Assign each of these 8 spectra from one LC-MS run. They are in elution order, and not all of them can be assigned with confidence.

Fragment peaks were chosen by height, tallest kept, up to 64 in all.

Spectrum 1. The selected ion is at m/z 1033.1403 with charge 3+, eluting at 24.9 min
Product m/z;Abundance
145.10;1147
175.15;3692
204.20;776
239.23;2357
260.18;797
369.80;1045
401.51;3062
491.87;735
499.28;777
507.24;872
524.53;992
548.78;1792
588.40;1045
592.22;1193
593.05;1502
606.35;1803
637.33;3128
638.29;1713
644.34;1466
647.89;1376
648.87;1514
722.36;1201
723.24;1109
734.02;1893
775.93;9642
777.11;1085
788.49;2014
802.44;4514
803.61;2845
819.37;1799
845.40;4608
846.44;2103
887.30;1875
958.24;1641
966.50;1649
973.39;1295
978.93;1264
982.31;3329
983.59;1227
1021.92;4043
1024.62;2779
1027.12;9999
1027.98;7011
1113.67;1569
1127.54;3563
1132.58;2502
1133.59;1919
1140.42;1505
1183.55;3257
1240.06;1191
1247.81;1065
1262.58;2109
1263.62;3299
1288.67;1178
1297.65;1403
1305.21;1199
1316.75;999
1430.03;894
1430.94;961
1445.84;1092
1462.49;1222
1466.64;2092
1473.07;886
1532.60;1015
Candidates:
- HTMHVGRGGDVFGDTSFLSNHGGSSGSTHR	99%
Mods: none
Formula: C128H193N45O44S
Matched intensity: 44%
Interpreted peaks:
y1: 175.15
b2: 239.23
y10++: 491.87
b4: 507.24
y11++: 548.78
y12++: 592.22
b5: 606.35
y6: 644.34
b12++: 647.89
y13++: 648.87
y14++ or y21+++: 722.36
b14++: 734.02
y8: 788.49
b7-NH3: 802.44
b7-NH3 isotope: 803.61
y9: 845.40
y9 isotope: 846.44
b18++: 958.24
y10: 982.31
precursor-H2O+++: 1027.12
y23++: 1140.42
y12: 1183.55
y28++: 1430.03
b29++: 1462.49
b14: 1466.64

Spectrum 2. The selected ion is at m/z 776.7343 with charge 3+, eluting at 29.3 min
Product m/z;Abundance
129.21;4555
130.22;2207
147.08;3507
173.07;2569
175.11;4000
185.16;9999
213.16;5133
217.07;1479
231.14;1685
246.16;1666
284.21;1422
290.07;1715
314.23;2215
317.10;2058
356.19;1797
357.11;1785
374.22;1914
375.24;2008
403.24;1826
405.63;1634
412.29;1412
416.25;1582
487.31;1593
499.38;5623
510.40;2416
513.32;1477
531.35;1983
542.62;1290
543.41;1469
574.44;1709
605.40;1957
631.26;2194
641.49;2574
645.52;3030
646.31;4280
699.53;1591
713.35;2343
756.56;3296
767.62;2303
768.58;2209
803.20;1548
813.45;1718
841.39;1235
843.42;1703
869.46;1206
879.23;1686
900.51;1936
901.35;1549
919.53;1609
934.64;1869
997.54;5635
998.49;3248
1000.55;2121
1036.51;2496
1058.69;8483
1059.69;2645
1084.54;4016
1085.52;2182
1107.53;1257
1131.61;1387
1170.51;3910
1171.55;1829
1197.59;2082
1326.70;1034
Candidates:
- VITEEMNGKEISPGSGPGEIRK	99%
Mods: none
Formula: C98H166N28O35S
Matched intensity: 45%
Interpreted peaks:
y1: 147.08
a2: 185.16
b2: 213.16
b3: 314.23
y3: 416.25
y10++: 499.38
y11++ or y16+++: 542.62
y6: 699.53
y15++ or y7: 756.56
y16++: 813.45
y8: 843.42
y17++: 879.23
y9: 900.51
y18-H2O++: 934.64
y10: 997.54
y10 isotope: 998.49
y20++: 1058.69
y11: 1084.54
y11 isotope: 1085.52
b10: 1131.61
y12: 1197.59
y13: 1326.70

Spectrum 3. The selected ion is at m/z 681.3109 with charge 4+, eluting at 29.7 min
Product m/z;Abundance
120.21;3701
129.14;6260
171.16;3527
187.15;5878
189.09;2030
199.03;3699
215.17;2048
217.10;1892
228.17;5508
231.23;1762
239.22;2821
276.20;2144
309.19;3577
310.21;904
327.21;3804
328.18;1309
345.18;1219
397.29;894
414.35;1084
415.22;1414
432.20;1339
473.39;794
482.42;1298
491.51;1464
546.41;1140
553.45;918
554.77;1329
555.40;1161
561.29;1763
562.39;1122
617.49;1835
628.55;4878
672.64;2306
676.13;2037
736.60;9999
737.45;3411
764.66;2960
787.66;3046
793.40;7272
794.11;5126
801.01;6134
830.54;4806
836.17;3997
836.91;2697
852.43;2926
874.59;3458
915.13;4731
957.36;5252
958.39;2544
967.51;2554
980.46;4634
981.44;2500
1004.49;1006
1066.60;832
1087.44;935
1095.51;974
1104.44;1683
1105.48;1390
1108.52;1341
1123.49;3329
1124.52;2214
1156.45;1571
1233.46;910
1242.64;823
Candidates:
- EKLCYVALDSEQEM[+15.9949]AMAASSSSVEK	45%
- EKLCYVALDSEQEMAM[+15.9949]AASSSSVEK	45%
The site of the modification is ambiguous.
Interpreted peaks for the first candidate:
y1-H2O: 129.14
y2: 276.20
y13++: 672.64
y14++: 736.60
y8: 794.11
y15++: 801.01
b20++: 1087.44
b10-H2O: 1104.44
b10-H2O isotope: 1105.48
y23++ or b11-H2O: 1233.46

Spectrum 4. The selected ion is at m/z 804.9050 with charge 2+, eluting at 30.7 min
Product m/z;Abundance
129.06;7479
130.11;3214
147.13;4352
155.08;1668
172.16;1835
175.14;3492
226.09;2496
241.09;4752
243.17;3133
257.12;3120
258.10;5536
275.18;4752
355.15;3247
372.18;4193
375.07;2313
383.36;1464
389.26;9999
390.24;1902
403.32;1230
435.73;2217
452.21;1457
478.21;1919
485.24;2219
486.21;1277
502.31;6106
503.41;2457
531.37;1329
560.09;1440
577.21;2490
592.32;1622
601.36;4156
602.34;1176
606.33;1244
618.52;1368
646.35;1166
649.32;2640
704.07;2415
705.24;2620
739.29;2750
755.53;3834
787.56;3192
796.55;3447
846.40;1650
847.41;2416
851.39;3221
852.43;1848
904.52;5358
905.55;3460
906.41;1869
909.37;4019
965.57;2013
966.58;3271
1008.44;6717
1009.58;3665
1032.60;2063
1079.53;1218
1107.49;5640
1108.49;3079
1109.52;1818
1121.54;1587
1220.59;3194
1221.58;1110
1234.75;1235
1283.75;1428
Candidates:
- VCGDSDKGFVVINQK	90%
Interpreted peaks:
y1-H2O: 129.06
y1: 147.13
a2: 175.14
y2-H2O: 257.12
y2: 275.18
b4: 375.07
y3: 389.26
y3 isotope: 390.24
y4-NH3: 485.24
y4: 502.31
y4 isotope: 503.41
b6: 577.21
y5: 601.36
y5 isotope: 602.34
y13++: 704.07
b7: 705.24
y14++: 755.53
y7: 847.41
y8: 904.52
y8 isotope: 905.55
b9: 909.37
b10: 1008.44
b10 isotope: 1009.58
y9: 1032.60
a11: 1079.53
b11: 1107.49
b11 isotope: 1108.49
b12: 1220.59
b12 isotope: 1221.58
y11: 1234.75

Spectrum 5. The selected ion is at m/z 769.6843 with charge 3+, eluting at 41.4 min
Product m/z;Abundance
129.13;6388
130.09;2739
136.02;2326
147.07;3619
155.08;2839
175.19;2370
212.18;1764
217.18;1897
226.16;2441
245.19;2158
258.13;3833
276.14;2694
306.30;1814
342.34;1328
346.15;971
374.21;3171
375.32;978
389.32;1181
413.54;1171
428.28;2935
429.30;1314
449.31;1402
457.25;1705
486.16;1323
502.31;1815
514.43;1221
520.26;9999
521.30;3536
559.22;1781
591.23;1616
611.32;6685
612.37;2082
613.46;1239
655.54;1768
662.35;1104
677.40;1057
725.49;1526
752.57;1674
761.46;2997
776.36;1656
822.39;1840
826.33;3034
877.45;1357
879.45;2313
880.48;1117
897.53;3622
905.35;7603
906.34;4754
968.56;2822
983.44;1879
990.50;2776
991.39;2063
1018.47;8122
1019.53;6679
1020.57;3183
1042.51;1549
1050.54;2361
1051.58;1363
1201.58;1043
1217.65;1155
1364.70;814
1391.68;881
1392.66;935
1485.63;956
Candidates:
- [+42.0106]-MDRPAAAAAAGCEGGGGPNPGPAGGR	90%
Interpreted peaks:
y1: 175.19
y6++: 258.13
y7++: 306.30
b3-NH3: 428.28
b9++: 449.31
y5: 457.25
y6: 514.43
y7: 611.32
y7 isotope: 612.37
b15-H2O++: 677.40
y8: 725.49
y9: 822.39
b8: 826.33
y10: 879.45
b9 or b20++: 897.53
b10: 968.56
y13: 1050.54
y13 isotope: 1051.58
b17: 1485.63

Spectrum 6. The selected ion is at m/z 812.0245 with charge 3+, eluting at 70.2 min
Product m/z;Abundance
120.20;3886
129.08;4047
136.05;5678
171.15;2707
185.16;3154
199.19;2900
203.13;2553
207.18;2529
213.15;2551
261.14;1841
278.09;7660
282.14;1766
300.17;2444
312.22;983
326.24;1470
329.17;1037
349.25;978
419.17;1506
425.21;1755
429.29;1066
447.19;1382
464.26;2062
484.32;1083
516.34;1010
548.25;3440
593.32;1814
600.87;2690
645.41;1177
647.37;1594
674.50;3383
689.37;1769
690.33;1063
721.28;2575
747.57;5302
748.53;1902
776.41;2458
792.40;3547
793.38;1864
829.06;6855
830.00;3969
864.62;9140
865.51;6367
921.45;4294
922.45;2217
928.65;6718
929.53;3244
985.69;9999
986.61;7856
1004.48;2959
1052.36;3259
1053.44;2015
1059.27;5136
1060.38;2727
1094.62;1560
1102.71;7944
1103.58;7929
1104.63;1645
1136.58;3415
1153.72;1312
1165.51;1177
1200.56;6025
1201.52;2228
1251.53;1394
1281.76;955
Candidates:
- ETSFNQAYGRDLMEAQEWCR	90%
Interpreted peaks:
Imm-F: 120.20
Imm-Y: 136.05
a2: 203.13
b2-H2O: 213.15
y2-NH3: 261.14
y2: 278.09
b3-H2O: 300.17
b4-H2O or y3-NH3: 447.19
y3: 464.26
y4: 593.32
b6-H2O: 689.37
y5: 721.28
y12++: 747.57
y6: 792.40
y6 isotope: 793.38
y13++: 829.06
y14++: 864.62
y7 or b16++: 921.45
y15++: 928.65
y16++: 985.69
y8: 1052.36
y8 isotope: 1053.44
y17++: 1059.27
y18++: 1102.71
y9: 1165.51
b11-H2O: 1251.53

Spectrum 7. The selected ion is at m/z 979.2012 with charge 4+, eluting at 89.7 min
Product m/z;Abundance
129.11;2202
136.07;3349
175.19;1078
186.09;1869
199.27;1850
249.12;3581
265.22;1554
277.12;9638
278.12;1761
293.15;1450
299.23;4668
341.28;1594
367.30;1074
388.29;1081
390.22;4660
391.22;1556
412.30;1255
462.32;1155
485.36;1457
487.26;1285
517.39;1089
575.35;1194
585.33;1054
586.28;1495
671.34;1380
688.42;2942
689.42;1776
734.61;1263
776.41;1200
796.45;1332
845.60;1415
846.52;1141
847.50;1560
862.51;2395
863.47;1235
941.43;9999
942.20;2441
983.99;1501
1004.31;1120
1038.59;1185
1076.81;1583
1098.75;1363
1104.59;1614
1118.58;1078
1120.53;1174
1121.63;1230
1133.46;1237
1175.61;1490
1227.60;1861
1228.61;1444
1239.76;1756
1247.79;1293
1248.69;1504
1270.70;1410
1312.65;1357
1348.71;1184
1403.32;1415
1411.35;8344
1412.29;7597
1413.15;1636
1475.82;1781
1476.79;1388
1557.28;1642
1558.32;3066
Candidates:
- FEIINAIYEPTEEECEWKPDEEDEISEELKEK	90%
Interpreted peaks:
y1-H2O: 129.11
Imm-Y: 136.07
a2: 249.12
b2: 277.12
y6++: 388.29
b3: 390.22
b3 isotope: 391.22
b4-H2O: 485.36
y4: 517.39
b6-NH3: 671.34
b6: 688.42
y14++: 845.60
y7: 862.51
y7 isotope: 863.47
y23+++: 941.43
y25+++: 1038.59
y9: 1104.59
y18++: 1118.58
y29+++: 1175.61
y20++: 1247.79
y11: 1348.71
y23++: 1411.35
y24++: 1475.82
y25++: 1557.28

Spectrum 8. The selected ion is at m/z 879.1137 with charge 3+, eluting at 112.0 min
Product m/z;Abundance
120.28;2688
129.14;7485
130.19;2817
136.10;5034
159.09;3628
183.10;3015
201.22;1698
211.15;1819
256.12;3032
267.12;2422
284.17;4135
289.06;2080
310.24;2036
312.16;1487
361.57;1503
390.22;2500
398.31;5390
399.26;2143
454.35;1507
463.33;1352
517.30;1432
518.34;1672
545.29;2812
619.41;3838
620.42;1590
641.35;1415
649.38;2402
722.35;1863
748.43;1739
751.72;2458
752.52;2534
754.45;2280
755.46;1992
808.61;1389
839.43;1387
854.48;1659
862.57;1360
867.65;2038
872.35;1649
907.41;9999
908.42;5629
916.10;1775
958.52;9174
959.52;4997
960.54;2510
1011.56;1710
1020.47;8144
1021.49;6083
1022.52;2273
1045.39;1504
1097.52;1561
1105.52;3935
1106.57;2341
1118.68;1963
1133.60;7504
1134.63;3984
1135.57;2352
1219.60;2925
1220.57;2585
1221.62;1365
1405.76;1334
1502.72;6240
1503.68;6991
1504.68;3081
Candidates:
- HEPVGVCGQIIPWNFPLVMQGWK	90%
Interpreted peaks:
y1-H2O: 129.14
Imm-W: 159.09
b2: 267.12
b6++: 310.24
b7++: 361.57
y3: 390.22
b9++: 454.35
b4: 463.33
y4: 518.34
b6: 619.41
b6 isotope: 620.42
y5: 649.38
b7: 722.35
y6: 748.43
y12++: 751.72
y13++: 808.61
b15++: 839.43
b9: 907.41
b9 isotope: 908.42
y8: 958.52
y8 isotope: 959.52
b10: 1020.47
b10 isotope: 1021.49
y9: 1105.52
y9 isotope: 1106.57
b11: 1133.60
b11 isotope: 1134.63
y10: 1219.60
y10 isotope: 1220.57
y11: 1405.76
y12: 1502.72
y12 isotope: 1503.68

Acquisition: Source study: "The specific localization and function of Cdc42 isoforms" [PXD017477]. This one is from Homo sapiens. Conditions of this sample: strain: HEK; material: cell lysate; extract: GFP-Trap immunoprecipitation, on-bead trypsin/LysC digest; time: 2 days after transfection. Proteins were proteolysed with trypsin. Data were collected with HCD fragmentation on Orbitrap Fusion. Fragments were measured at unit resolution, so match them within 0.5 m/z.